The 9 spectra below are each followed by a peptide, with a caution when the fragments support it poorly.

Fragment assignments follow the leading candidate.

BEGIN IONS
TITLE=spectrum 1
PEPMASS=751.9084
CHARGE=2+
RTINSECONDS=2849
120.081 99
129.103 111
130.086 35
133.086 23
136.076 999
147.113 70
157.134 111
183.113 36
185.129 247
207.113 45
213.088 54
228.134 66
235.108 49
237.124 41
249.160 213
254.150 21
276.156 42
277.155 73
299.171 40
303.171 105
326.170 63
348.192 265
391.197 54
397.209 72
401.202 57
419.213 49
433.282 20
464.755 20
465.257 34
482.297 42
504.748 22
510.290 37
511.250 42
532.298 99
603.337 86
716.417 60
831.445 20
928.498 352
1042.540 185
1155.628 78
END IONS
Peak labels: y1 at 147.113; y2 at 276.156; y3 at 419.213; y4 at 532.298; y5 at 603.337; y6 at 716.417; y7 at 831.445; y8 at 928.498; y8²⁺ at 464.755; y9 at 1042.540; y10 at 1155.628; b2 at 185.129; b3 at 348.192; y1-H2O at 129.103; y1-NH3 at 130.086; y3-H2O at 401.202; a2 at 157.134; internal AY-CO at 207.113; internal PD at 213.088; internal IN at 228.134; internal AY at 235.108; internal YI-CO at 249.160; internal YI at 277.155; internal PDL at 326.170; internal YIN at 391.197; internal PDLA at 397.209; internal PDLAL at 510.290; imm Y at 136.076
Candidates, best first:
* LAYINPDLALE(+14.02)EK, highly likely
PTMs: methylation on E11
Monoisotopic mass: 1501.8028 Da
Mass error: -0.4 ppm
From protein: Stress-induced-phosphoprotein 1 (STIP1, P31948)
Measured neutral mass: 1501.802 Da

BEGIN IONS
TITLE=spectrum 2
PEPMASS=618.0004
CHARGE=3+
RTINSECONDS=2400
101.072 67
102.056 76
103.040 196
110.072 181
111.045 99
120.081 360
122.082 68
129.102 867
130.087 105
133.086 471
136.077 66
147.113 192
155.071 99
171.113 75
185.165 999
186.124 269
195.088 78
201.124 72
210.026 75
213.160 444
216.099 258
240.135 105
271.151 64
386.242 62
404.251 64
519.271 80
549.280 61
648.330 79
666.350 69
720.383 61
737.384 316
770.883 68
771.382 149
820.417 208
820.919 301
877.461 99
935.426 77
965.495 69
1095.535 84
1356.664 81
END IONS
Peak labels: -
Candidates, best first: no confident match
Measured neutral mass: 1850.979 Da

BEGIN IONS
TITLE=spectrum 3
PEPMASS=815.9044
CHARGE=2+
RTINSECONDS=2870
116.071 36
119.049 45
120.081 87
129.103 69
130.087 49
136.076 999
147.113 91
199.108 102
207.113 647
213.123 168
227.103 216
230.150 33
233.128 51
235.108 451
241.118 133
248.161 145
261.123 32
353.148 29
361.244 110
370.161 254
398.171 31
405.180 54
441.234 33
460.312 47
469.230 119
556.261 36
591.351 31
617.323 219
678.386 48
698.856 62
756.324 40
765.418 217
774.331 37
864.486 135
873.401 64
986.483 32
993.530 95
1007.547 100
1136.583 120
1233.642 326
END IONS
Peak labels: y1 at 147.113; y2 at 248.161; y3 at 361.244; y4 at 460.312; y5 at 591.351; y6 at 678.386; y7 at 765.418; y8 at 864.486; y9 at 993.530; y10 at 1136.583; y11 at 1233.642; y11²⁺ at 617.323; y12²⁺ at 698.856; b2 at 235.108; b3 at 398.171; y1-H2O at 129.103; y1-NH3 at 130.087; y2-H2O at 230.150; a2 at 207.113; internal PE(+14.02)-CO at 213.123; internal YP-CO at 233.128; internal PE(+14.02) at 241.118; internal YP at 261.123; internal PE(+14.02)E at 370.161; internal VSSM at 405.180; internal PE(+14.02)EV at 469.230; internal PE(+14.02)EVS at 556.261; imm F at 120.081; imm Y at 136.076
Candidates, best first:
* SFYPE(+14.02)EVSSMVLTK, about even
* SFYPEE(+14.02)VSSMVLTK, about even
From protein: Heat shock cognate 71 kDa protein (HSPA8, P11142)
Measured neutral mass: 1629.794 Da

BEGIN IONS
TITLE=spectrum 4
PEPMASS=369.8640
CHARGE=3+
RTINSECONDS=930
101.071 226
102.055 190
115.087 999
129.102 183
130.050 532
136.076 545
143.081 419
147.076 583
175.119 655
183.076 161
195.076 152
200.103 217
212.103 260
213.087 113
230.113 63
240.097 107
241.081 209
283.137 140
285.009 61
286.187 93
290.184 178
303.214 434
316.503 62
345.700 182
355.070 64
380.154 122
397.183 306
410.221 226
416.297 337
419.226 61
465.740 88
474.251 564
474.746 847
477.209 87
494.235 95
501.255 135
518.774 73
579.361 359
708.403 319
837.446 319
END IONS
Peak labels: -
Candidates, best first: no peptide assigned
Measured neutral mass: 1106.570 Da

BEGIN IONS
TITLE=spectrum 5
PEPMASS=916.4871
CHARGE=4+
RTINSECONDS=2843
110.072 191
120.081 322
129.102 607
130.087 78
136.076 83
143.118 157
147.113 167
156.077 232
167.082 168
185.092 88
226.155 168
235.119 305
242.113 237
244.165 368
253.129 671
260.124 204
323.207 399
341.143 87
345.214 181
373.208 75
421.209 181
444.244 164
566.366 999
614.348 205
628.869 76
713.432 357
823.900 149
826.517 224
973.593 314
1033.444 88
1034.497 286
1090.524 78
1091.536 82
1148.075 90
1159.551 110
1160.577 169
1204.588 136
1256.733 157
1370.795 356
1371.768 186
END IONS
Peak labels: y1 at 147.113; y2 at 244.165; y5 at 566.366; y6 at 713.432; y7 at 826.517; y8 at 973.593; y11 at 1256.733; y11²⁺ at 628.869; y13 at 1370.795; b4 at 444.244; b6 at 614.348; b11 at 1160.577; b15²⁺ at 823.900; b20²⁺ at 1090.524; y1-H2O at 129.102; y1-NH3 at 130.087; y2-H2O at 226.155; internal PS-H2O at 167.082; internal PS at 185.092; internal GPS at 242.113; internal PPK at 323.207; internal PPPE at 421.209; imm F at 120.081
Candidates, best first:
* VDKTVAPSTC(+71.04)SKPTC(+57.02)PPPELLGGPSVFIFPPKPK, less likely
Measured neutral mass: 3661.919 Da

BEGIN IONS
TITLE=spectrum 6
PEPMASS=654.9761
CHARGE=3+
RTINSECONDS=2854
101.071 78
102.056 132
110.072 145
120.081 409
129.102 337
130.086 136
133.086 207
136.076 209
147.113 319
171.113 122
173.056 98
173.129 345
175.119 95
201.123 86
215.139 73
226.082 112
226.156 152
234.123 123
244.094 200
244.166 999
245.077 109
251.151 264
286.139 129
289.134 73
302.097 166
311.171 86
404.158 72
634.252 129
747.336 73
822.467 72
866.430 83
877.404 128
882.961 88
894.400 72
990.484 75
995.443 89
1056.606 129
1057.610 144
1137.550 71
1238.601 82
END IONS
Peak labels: -
Candidates, best first: no peptide assigned
Measured neutral mass: 1961.906 Da

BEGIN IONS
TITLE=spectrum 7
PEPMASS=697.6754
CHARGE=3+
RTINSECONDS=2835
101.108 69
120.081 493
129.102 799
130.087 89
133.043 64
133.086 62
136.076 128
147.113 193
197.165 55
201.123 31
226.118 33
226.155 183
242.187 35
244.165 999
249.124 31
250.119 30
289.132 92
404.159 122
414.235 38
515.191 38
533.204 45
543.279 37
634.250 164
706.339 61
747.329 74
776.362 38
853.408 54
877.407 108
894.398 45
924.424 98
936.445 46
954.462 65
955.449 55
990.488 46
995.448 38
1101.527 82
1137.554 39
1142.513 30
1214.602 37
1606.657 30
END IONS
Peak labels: -
Candidates, best first: not identified
Measured neutral mass: 2090.004 Da

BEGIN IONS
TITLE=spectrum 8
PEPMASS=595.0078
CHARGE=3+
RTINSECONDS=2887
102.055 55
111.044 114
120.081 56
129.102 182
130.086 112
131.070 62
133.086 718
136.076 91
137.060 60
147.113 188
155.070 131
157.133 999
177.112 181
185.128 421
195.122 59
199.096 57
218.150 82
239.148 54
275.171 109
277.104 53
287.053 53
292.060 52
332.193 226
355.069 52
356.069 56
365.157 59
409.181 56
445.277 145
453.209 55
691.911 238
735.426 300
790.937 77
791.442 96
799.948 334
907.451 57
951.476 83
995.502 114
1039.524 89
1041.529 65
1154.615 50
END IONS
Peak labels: y1 at 147.113; y2 at 218.150; y3 at 275.171; y4 at 332.193; y5 at 445.277; y13²⁺ at 691.911; y14²⁺ at 735.426; y15²⁺ at 799.948; b2 at 185.128; b9 at 1041.529; b10 at 1154.615; y1-H2O at 129.102; y1-NH3 at 130.086; y15-H2O²⁺ at 790.937; y15-NH3²⁺ at 791.442; a2 at 157.133; imm E at 102.055; imm F at 120.081
Candidates, best first:
* ALESPE(+14.02)RPFLAILGGAK, more likely than not
* ALESPER(+14.02)PFLAILGGAK, less likely
From protein: Phosphoglycerate kinase 1 (PGK1, P00558)
Measured neutral mass: 1782.002 Da

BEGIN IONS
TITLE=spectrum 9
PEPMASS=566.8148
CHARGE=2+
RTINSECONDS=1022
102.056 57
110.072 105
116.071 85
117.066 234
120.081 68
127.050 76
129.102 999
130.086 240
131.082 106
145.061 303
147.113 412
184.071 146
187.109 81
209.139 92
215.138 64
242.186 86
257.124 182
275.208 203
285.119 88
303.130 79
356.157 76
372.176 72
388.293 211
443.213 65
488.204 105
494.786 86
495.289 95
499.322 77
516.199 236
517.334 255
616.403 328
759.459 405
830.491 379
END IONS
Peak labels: y1 at 147.113; y2 at 275.208; y3 at 388.293; y4 at 517.334; y5 at 616.403; y6 at 759.459; y7 at 830.491; y9²⁺ at 494.786; b2 at 145.061; b4 at 303.130; y1-H2O at 129.102; y1-NH3 at 130.086; y4-H2O at 499.322; b2-H2O at 127.050; b3-H2O at 184.071; b4-H2O at 285.119; b5-H2O at 356.157; a2 at 117.066; internal LK at 242.186; internal E(+14.02)VE at 372.176; internal AE(+14.02)VE at 443.213; imm E at 102.056; y9²⁺ 13C at 495.289
Candidates, best first:
* GSGTAE(+14.02)VELKK, highly likely
PTMs: methylation on E6
Monoisotopic mass: 1131.6136 Da
Mass error: +1.3 ppm
From protein: Pyruvate kinase PKM (PKM, P14618)
Measured neutral mass: 1131.615 Da

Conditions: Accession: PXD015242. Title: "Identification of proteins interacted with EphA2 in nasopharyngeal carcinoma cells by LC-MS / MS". Material from Homo sapiens was analysed. Proteins were subjected to digestion with trypsin. Tandem mass spectra were obtained on Q Exactive by means of HCD fragmentation.